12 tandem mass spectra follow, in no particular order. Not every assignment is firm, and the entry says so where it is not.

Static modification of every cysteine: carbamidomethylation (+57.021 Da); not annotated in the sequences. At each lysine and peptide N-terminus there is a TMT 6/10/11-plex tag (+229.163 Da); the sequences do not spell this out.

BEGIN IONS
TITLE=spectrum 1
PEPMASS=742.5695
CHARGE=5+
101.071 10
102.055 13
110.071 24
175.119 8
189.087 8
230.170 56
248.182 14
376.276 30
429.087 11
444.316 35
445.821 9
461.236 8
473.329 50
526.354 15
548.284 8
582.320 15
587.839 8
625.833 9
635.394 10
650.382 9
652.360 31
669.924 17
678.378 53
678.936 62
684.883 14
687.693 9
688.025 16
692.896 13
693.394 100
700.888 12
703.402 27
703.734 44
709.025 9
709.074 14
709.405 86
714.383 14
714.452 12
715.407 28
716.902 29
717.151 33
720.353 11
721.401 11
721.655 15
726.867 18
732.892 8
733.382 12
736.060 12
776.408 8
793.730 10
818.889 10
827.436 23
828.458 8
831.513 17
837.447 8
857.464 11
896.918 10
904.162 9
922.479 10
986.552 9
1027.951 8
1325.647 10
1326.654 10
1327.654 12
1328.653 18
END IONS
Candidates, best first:
- KAESSSDSSDS(ph)DSSEDEAPAKPVSATK [65%]
- KAESSSDSS(ph)DSDSSEDEAPAKPVSATK [10%]
- KAESSSDSSDSDS(ph)SEDEAPAKPVSATK [10%]
- KAESSSDSSDSDSS(ph)EDEAPAKPVSATK [5%]
- another sequence or form [10%]
Too few site-determining ions to place the modification firmly.
Interpreted peaks, assuming the first: imm. E (102.055), whole tag (230.170), y1 (376.276), b7²⁺ (582.320), b8²⁺ (625.833), y4 (635.394), y9-H2O²⁺ (669.924), y9²⁺ (678.936), y10²⁺ (714.452), b10²⁺ (726.867), b12-H3PO4²⁺ (818.889), y6 (831.513), b16-H3PO4²⁺ (1027.951), y22-H3PO4²⁺ (1325.647)

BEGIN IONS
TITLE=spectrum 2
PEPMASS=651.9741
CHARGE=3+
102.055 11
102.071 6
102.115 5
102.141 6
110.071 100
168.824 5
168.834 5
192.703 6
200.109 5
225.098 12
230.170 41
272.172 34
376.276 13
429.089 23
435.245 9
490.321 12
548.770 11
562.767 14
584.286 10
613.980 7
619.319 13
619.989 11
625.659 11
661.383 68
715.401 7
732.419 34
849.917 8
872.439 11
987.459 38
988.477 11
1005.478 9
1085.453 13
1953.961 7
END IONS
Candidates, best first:
- AGS(ph)GASTEDHAGNNK [40%]
- AGSGAS(ph)TEDHAGNNK [35%]
- AGSGAST(ph)EDHAGNNK [10%]
Too few site-determining ions to place the modification firmly.
Interpreted peaks, assuming the first: imm. E (102.055), imm. H (110.071), whole tag (230.170), y1 (376.276), y6²⁺ (435.245), y2 (490.321), y8-NH3²⁺ (548.770), b10-H3PO4²⁺ (562.767), precursor-H3PO4³⁺ (619.319), y4 (661.383), y5-NH3 (715.401), y5 (732.419), b8-H3PO4 (872.439), b9-H3PO4 (987.459)

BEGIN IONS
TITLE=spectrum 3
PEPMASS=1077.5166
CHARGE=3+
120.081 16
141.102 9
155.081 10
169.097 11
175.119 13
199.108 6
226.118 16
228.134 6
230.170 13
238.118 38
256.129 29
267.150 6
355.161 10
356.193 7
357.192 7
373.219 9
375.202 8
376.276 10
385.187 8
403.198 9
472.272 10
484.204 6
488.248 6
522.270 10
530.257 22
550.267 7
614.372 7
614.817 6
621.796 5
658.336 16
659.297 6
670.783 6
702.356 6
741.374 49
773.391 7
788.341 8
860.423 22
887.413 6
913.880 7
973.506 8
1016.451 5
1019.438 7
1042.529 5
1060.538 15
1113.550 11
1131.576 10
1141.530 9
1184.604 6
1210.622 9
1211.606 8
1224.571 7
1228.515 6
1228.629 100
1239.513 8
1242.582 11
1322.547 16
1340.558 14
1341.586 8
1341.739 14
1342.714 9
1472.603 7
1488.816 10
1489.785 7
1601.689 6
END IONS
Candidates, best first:
- NQGET(ph)PTSDTPGTFFLPASLSANNTPTR [98%]
Interpreted peaks: imm. F (120.081), internal PA-CO (141.102), internal PG (155.081), internal PA (169.097), y1 (175.119), internal PT (199.108), whole tag (230.170), internal TPG-H2O (238.118), internal TPG (256.129), y3-NH3 (356.193), y3 (373.219), internal PGTF (403.198), b2 (472.272), internal PGTFF (550.267), y12²⁺ (614.817), b4 (658.336), y6 (702.356), b5-H3PO4 (741.374), y7 (773.391), y8 (860.423), y9 (973.506), b7-H2O (1019.438), y10-H2O (1042.529), y10 (1060.538), y11 (1131.576), b9-H3PO4 (1141.530), y12-H2O (1210.622), y12-NH3 (1211.606), y12 (1228.629), b9 (1239.513), b10-H3PO4 (1242.582), b10-H2O (1322.547), b10 (1340.558)

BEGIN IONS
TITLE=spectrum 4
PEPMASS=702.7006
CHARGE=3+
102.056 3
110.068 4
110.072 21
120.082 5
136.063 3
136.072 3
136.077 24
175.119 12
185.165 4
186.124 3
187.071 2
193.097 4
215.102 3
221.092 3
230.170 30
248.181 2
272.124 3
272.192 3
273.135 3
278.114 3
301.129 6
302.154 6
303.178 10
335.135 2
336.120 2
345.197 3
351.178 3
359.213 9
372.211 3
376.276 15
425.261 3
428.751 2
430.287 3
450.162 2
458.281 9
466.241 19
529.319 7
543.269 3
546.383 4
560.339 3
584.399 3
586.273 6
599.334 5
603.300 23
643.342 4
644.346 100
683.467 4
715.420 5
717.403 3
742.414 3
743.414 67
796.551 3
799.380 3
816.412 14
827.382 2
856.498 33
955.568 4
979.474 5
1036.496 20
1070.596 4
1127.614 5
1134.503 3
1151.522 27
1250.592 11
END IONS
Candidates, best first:
- EVADVLVDGYNVHYGAR [99%]
Interpreted peaks: imm. E (102.056), imm. H (110.072), imm. Y (136.077), y1 (175.119), internal AD (187.071), internal GY-CO (193.097), internal DV (215.102), internal GY (221.092), whole tag (230.170), internal VDG (272.124), internal HY-CO (273.135), internal YN (278.114), internal HY (301.129), y5²⁺ (302.154), y3 (303.178), internal GYN (335.135), internal DGY (336.120), internal NVH (351.178), b1 (359.213), a2 (430.287), internal DGYN (450.162), b2 (458.281), y4 (466.241), b3 (529.319), y5-NH3 (586.273), y5 (603.300), b4 (644.346), a5 (715.420), b5 (743.414), y7-NH3 (799.380), y7 (816.412), b6 (856.498), b7 (955.568), y8 (979.474), y9 (1036.496), b8 (1070.596), b9 (1127.614), y10-NH3 (1134.503), y10 (1151.522), y11 (1250.592)

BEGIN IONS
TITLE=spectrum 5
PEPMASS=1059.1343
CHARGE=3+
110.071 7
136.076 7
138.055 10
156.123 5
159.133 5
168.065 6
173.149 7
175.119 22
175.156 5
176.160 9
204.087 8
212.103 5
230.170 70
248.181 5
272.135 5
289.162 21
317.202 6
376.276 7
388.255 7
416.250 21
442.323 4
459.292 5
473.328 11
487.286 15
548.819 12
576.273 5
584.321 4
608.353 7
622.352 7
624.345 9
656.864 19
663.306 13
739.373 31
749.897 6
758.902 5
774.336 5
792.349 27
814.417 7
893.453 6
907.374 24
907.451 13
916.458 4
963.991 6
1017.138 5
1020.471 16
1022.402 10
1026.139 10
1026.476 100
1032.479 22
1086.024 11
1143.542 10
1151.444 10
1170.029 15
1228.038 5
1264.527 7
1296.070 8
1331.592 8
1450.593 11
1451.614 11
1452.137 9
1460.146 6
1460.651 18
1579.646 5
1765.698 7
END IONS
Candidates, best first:
- WAHDKFS(ph)GEEGEIEDDESGTENR [99%]
Interpreted peaks: imm. H (110.071), y1 (175.119), whole tag (230.170), y2-NH3 (272.135), y2 (289.162), a1 (388.255), b1 (416.250), a2 (459.292), b2 (487.286), b5²⁺ (548.819), y5 (576.273), b6²⁺ (622.352), b3 (624.345), b7-H3PO4²⁺ (656.864), y6 (663.306), b4 (739.373), b9-H3PO4²⁺ (749.897), y7-H2O (774.336), y7 (792.349), b10-H3PO4²⁺ (814.417), y8 (907.374), b12-H3PO4²⁺ (907.451), b13-H3PO4²⁺ (963.991), y9 (1022.402), precursor-H3PO4³⁺ (1026.476), b15-H3PO4²⁺ (1086.024), b16-H3PO4²⁺ (1143.542), y10 (1151.444), y19-H3PO4²⁺ (1170.029), y11 (1264.527), y21-H3PO4²⁺ (1296.070), y22-H3PO4²⁺ (1331.592), y13 (1450.593), y14 (1579.646), y16 (1765.698)

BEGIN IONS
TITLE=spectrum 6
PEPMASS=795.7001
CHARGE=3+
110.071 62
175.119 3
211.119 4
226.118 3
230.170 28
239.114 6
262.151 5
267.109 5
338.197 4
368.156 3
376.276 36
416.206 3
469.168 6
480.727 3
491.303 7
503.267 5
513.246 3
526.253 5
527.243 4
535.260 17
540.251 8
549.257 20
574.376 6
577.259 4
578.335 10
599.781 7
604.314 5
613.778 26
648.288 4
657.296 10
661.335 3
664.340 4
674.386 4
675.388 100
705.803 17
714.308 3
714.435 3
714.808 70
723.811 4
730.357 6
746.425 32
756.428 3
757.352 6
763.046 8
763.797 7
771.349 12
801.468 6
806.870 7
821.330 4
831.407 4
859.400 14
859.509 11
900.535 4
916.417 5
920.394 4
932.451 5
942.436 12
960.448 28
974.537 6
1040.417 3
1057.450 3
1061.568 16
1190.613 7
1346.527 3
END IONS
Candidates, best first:
- GSETGS(ph)ETHESDLAPSDK [98%]
Interpreted peaks: imm. H (110.071), internal TH-CO (211.119), whole tag (230.170), internal TH (239.114), internal HE (267.109), y4²⁺ (338.197), internal ETH (368.156), y1 (376.276), internal HESD (469.168), y2 (491.303), b3 (503.267), b9-H3PO4²⁺ (549.257), y3 (578.335), b4 (604.314), b10-H3PO4²⁺ (613.778), b11-H3PO4²⁺ (657.296), b5 (661.335), y10²⁺ (664.340), y4 (675.388), b12-H3PO4²⁺ (714.808), b6-H3PO4 (730.357), y5 (746.425), precursor-H3PO4³⁺ (763.046), b12²⁺ (763.797), b13-H3PO4²⁺ (771.349), b14-H3PO4²⁺ (806.870), b7-H3PO4 (859.400), y6 (859.509), b8-H3PO4 (960.448), y7 (974.537), b8-H2O (1040.417), y8 (1061.568), y9 (1190.613)

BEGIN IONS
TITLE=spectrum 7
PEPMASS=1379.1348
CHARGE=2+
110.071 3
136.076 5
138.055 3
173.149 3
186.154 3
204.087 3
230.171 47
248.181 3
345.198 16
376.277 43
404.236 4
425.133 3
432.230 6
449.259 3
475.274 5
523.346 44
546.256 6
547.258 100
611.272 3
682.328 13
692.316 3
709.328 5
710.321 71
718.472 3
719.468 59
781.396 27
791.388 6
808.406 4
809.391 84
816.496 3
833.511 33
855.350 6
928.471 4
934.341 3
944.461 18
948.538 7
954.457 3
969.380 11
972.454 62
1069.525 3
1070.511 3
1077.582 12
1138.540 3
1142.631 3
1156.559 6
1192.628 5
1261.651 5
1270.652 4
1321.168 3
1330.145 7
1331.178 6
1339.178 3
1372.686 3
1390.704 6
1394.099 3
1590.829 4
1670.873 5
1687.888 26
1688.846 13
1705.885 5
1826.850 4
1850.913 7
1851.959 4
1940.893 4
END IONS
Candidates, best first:
- DSDYVYPSLES(ph)DEDNPVFK [95%]
- DSDYVYPS(ph)LESDEDNPVFK [5%]
Too few site-determining ions to place the modification firmly.
Interpreted peaks, assuming the first: imm. Y (136.076), whole tag (230.171), b1 (345.198), y1 (376.277), a2 (404.236), b2 (432.230), y2 (523.346), b3 (547.258), a4 (682.328), b4-H2O (692.316), b4 (710.321), y4 (719.468), a5 (781.396), b5-H2O (791.388), b5 (809.391), y5 (833.511), a6 (944.461), y6 (948.538), b6 (972.454), y7 (1077.582), precursor-H3PO4²⁺ (1330.145), y14-H3PO4 (1850.913)

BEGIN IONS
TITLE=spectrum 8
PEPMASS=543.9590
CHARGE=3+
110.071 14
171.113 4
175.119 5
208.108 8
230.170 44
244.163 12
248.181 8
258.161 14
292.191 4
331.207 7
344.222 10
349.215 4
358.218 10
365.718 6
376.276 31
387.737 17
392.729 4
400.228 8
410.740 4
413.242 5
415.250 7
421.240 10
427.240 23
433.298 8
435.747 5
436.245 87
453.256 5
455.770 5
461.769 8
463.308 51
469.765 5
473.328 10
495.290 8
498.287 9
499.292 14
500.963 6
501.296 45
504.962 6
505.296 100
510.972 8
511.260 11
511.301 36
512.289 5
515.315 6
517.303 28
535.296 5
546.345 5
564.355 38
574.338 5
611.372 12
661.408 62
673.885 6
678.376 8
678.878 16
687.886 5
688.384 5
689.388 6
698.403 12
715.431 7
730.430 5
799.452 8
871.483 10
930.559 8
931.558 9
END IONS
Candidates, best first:
- REISSS(ph)PTSK [60%]
- REISS(ph)SPTSK [35%]
Too few site-determining ions to place the modification firmly.
Interpreted peaks, assuming the first: whole tag (230.170), b2²⁺ (258.161), y4²⁺ (331.207), b4-H2O²⁺ (349.215), b4²⁺ (358.218), y5-H3PO4²⁺ (365.718), y1 (376.276), b5-H2O²⁺ (392.729), b6-H3PO4²⁺ (436.245), y2 (463.308), b2-NH3 (498.287), precursor-H3PO4³⁺ (511.301), b2 (515.315), b8-H3PO4²⁺ (535.296), y3-H2O (546.345), y3 (564.355), b3-NH3 (611.372), y4 (661.408), b4-NH3 (698.403), b4 (715.431), y5-H3PO4 (730.430), b6-H3PO4 (871.483)

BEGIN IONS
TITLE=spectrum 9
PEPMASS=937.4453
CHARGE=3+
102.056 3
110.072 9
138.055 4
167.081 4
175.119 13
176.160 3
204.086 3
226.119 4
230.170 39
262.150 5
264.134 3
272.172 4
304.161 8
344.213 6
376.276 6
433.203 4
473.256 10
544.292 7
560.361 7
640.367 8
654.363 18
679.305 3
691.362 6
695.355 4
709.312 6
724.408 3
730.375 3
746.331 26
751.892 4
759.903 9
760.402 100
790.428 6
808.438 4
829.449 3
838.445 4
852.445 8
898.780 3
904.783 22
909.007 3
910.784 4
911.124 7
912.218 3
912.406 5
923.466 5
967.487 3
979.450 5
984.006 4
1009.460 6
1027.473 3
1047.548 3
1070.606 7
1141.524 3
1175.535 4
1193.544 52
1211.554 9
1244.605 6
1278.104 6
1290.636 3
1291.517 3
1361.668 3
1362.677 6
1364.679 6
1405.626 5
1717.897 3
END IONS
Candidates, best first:
- NEAFVCKPDPSPPS(ph)PSEEER [95%]
Interpreted peaks: imm. E (102.056), y1 (175.119), whole tag (230.170), y2 (304.161), b1 (344.213), y3 (433.203), b2 (473.256), b3 (544.292), b7²⁺ (654.363), b4 (691.362), internal CKPD (730.375), y6 (746.331), b9-NH3²⁺ (751.892), b9²⁺ (760.402), b5 (790.428), b11²⁺ (852.445), precursor-H3PO4³⁺ (904.783), y8-H3PO4 (912.406), b14-H3PO4²⁺ (984.006), y9-H3PO4 (1009.460), y11-H3PO4 (1193.544), y11 (1291.517), y13-H3PO4 (1405.626)

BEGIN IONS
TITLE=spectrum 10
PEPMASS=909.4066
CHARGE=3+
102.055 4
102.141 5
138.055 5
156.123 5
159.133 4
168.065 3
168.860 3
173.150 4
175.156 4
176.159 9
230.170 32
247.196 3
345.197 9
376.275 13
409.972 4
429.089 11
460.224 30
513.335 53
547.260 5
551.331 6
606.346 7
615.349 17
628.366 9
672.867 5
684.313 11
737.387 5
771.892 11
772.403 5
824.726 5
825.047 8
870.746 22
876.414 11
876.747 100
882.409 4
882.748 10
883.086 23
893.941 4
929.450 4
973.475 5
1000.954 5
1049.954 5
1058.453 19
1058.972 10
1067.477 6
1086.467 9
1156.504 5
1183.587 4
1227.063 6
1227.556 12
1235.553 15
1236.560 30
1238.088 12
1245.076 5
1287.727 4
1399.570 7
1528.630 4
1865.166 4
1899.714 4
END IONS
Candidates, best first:
- DDSHSAEDS(ph)EDEKDDHK [98%]
Interpreted peaks: imm. E (102.055), whole tag (230.170), b1 (345.197), y1 (376.275), b2 (460.224), y2 (513.335), b3 (547.260), y6-H2O²⁺ (606.346), y6²⁺ (615.349), y3 (628.366), y7²⁺ (672.867), b4 (684.313), y8²⁺ (737.387), y9-H3PO4²⁺ (771.892), precursor-H3PO4³⁺ (876.747), y11-H3PO4²⁺ (893.941), y12-H3PO4²⁺ (929.450), b14-H3PO4²⁺ (1000.954), b15-H3PO4²⁺ (1058.453), b8 (1086.467), b11-H3PO4 (1399.570)

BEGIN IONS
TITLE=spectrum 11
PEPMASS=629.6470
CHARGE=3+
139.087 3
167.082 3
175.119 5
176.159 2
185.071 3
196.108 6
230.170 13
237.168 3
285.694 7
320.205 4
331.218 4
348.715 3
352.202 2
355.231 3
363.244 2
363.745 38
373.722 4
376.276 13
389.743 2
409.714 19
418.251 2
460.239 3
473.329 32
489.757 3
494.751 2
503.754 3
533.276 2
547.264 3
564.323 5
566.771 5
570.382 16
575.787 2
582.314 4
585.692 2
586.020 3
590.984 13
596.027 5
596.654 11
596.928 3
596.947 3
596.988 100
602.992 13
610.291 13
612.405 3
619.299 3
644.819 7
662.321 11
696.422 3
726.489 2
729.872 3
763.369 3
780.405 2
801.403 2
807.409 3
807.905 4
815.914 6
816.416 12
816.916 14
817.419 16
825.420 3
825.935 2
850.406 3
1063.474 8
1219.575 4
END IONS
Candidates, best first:
- RTSEDTSSGS(ph)PPK [95%]
Interpreted peaks: whole tag (230.170), y2²⁺ (237.168), y3²⁺ (285.694), y4-H3PO4²⁺ (320.205), y5-H3PO4²⁺ (348.715), b4²⁺ (352.202), y1 (376.276), b5²⁺ (409.714), b6²⁺ (460.239), y2 (473.329), b7-H2O²⁺ (494.751), b7²⁺ (503.754), b9-H2O²⁺ (566.771), y3 (570.382), b9²⁺ (575.787), precursor-H3PO4³⁺ (596.988), b10-H3PO4²⁺ (610.291), y5-H3PO4 (696.422), b10-H3PO4 (1219.575)

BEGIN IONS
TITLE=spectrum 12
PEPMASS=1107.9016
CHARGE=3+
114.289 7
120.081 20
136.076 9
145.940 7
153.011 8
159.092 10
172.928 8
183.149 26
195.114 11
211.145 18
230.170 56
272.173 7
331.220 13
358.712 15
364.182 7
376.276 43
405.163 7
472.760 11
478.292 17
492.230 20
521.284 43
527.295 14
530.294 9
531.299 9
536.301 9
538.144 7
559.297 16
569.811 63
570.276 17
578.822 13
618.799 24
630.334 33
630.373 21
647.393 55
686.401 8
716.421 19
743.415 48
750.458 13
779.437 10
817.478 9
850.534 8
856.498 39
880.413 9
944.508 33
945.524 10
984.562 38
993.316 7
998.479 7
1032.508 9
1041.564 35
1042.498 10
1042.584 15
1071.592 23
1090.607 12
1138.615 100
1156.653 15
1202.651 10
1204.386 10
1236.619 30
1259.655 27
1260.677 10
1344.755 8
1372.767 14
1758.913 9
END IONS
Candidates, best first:
- EAEALLQSMGLTTDSPIVPPPMS(ph)PSSK [99%]
Interpreted peaks: internal PI-CO (183.149), internal PP (195.114), internal PI (211.145), whole tag (230.170), a1 (331.220), y5-H3PO4²⁺ (358.712), y1 (376.276), internal TTDS (405.163), y7-H3PO4²⁺ (472.760), y8-H3PO4²⁺ (521.284), a3 (531.299), b3 (559.297), y9-H3PO4²⁺ (569.811), y8²⁺ (570.276), y9²⁺ (618.799), b4 (630.334), y4-NH3 (630.373), y4 (647.393), y5-H3PO4 (716.421), b5 (743.415), b6 (856.498), y7-H3PO4 (944.508), b7 (984.562), y8-H3PO4 (1041.564), y7 (1042.498), b8 (1071.592), y9-H3PO4 (1138.615), b9 (1202.651), b10 (1259.655), b15-H2O (1758.913)

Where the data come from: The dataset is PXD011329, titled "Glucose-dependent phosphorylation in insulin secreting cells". Organism(s): Rattus norvegicus. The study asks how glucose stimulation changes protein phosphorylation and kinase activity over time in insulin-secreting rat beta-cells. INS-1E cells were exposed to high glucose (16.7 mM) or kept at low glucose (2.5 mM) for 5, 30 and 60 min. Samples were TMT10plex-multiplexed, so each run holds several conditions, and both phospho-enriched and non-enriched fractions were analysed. Cleavage enzyme: trypsin. Instrument = LTQ Orbitrap Elite.